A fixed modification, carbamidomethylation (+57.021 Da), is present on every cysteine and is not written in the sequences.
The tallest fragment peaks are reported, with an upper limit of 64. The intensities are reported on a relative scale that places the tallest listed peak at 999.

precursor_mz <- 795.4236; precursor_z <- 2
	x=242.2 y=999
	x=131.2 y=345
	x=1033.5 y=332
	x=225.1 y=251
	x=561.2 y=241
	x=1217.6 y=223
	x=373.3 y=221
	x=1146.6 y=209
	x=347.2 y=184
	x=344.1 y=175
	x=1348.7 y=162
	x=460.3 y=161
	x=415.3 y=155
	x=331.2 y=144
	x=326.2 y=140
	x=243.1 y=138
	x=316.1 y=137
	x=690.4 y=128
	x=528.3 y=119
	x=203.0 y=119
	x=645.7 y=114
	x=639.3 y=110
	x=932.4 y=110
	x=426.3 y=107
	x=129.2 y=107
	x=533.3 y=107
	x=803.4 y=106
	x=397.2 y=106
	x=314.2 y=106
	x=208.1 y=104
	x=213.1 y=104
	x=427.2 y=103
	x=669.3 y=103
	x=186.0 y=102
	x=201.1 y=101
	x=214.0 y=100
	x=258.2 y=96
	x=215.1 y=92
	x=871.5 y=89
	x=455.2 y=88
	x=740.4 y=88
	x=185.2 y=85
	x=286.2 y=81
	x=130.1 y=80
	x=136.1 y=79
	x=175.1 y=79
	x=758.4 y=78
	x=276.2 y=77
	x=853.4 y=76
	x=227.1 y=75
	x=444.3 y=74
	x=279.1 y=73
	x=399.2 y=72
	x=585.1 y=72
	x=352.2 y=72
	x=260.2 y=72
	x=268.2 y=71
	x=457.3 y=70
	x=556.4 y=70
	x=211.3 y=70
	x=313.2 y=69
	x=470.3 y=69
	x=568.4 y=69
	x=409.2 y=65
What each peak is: y2 +EK = 276.2, y3 +A = 347.2, y4 +L = 460.3, y5 +T = 561.2, y6 +E = 690.4, y7 +L = 803.4, y8 +E = 932.4, y9 +T = 1033.5, y10 +L = 1146.6, y11 +A = 1217.6, y12 +M = 1348.7, b2 +LQ = 242.2, b3 +M = 373.3, b4 +A = 444.3, y1-H2O = 129.2, y2-H2O = 258.2, b2-NH3 = 225.1, b4-H2O = 426.3
Leading candidate: LQMALTELETLAEK
ID confidence: 0.99
Modifications: none; Calculated mass: 1588.8382 Da; Bond coverage: 11 of 13; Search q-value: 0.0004; From protein: Rho guanine nucleotide exchange factor 10 (ARHGEF10, O15013); Protein's organism: Homo sapiens; Neutral mass: 1588.833 Da; Order not shown by the fragments: L1-Q2, E13-K14

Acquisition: Species: Homo sapiens. Recorded for this sample: run type: fraction series; strain: HCCLM3; material: cultured cells; health: hepatocellular carcinoma; medium: DMEM with 10% fetal bovine serum; extract: whole-cell lysate tryptic peptides, high-pH reversed-phase fractionated; fraction: 4. Enzyme: trypsin. The mass spectrometer used was Q Exactive HF, with HCD as the fragmentation method. Low-resolution MS/MS; allow 0.5 m/z on fragment masses.